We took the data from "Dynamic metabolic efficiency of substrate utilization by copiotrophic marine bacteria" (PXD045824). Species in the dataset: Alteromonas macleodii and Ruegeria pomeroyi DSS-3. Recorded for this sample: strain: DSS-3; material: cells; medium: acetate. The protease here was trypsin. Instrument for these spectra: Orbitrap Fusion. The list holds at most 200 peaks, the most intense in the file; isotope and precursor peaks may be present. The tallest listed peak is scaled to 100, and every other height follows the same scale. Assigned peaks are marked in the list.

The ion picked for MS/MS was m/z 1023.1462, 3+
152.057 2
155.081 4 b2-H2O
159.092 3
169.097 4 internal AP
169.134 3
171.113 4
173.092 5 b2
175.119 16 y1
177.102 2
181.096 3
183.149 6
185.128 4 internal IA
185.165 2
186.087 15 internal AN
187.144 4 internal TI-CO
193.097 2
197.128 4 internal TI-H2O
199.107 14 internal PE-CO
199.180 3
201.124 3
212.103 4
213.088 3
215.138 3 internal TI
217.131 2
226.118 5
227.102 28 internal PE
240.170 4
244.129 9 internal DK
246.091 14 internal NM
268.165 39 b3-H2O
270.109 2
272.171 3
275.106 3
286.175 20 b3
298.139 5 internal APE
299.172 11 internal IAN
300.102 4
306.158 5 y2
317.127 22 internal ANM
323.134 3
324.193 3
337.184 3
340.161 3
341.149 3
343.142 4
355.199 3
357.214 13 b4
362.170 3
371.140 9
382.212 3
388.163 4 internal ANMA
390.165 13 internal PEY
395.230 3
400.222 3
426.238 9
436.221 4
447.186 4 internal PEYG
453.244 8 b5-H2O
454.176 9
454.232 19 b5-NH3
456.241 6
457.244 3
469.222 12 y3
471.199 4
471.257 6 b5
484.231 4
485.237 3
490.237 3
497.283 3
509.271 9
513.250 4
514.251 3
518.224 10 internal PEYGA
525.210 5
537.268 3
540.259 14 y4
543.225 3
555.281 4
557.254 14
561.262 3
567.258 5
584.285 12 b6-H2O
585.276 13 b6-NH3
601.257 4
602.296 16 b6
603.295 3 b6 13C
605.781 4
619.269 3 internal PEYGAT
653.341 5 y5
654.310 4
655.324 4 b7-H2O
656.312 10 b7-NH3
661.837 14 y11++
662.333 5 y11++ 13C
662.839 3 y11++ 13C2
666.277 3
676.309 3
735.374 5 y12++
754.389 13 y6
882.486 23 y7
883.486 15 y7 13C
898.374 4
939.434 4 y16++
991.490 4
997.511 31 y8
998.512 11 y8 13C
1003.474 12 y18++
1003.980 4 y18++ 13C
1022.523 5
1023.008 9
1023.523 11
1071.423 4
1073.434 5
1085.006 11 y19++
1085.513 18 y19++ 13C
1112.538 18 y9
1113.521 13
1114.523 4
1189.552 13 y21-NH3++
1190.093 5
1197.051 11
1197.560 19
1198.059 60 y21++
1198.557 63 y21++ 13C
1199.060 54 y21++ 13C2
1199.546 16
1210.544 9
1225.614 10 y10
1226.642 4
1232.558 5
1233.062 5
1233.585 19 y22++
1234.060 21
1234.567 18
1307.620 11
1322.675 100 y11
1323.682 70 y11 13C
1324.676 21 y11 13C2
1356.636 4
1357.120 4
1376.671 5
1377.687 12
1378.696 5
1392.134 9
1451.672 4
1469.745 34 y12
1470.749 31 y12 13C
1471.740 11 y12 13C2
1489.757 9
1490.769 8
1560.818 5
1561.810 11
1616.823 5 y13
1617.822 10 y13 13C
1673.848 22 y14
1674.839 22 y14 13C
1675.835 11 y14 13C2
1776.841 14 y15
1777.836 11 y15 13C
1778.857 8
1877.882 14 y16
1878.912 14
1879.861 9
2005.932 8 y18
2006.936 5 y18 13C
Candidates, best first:
  ATIANMAPEYGATCGFFPIDDKTLAYMR (firm, 99%)
Modifications: none; Intensity explained: 70%; Backbone bonds with an ion: 24 of 27; Species: Ruegeria pomeroyi; Order not fixed by the main ion series: A1-T2, P8-E9, G11-A12